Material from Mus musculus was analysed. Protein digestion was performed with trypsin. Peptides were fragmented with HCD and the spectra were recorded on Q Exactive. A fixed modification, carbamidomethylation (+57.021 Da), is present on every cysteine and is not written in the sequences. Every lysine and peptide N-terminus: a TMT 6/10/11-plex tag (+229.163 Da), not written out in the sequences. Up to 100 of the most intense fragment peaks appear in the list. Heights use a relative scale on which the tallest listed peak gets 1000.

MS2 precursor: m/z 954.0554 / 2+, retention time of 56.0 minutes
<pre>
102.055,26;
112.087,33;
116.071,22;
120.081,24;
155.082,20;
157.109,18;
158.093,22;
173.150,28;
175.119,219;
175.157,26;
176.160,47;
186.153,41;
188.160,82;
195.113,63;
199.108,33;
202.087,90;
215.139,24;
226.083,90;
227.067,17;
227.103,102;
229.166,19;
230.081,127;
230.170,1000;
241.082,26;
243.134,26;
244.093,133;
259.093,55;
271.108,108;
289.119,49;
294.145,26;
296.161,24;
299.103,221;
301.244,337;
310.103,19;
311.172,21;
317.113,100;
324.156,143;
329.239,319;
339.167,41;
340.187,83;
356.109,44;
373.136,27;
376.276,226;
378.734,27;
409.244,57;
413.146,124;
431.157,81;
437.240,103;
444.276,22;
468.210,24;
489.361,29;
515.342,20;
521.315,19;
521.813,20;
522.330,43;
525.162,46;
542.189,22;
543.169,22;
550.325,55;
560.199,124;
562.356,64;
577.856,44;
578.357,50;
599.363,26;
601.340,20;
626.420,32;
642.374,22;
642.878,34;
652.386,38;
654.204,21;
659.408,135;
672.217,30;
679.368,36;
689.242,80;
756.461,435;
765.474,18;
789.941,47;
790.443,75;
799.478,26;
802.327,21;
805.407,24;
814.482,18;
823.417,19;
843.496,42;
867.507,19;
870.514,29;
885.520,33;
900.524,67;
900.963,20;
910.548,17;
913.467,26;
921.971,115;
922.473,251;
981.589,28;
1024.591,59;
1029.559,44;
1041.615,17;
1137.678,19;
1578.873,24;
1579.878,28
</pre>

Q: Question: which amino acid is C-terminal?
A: Lysine, written K.

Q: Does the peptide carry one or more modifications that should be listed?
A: No modification to report.

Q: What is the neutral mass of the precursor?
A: Neutral mass: 1906.096 Da; formula: (m/z − 1.00728) × 2.

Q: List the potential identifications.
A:
#1 VPPELLEGSPPWK 0.99

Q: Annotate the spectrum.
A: 102.06: imm E, 230.17: tag ion, 301.24: a1+, 324.16: internal-PPE, 329.24: b1+, 339.17: internal-GSPP, 340.19: internal-PEL, 376.28: y1+, 437.24: internal-PPEL, 550.33: internal-PPELL, 562.36: y2+, 652.39: b4+, 659.41: y3+, 679.37: internal-PPELLE, 756.46: y4+, 765.47: b5+, 789.94: y12++, 790.44: y12++ isotope, 843.50: y5+, 900.52: y6+, 1029.56: y7+, 1578.87: y12+, 1579.88: y12+ isotope

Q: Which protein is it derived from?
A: Microtubule-associated protein (Map4, A0A0G2JFH2), residues 64 to 76.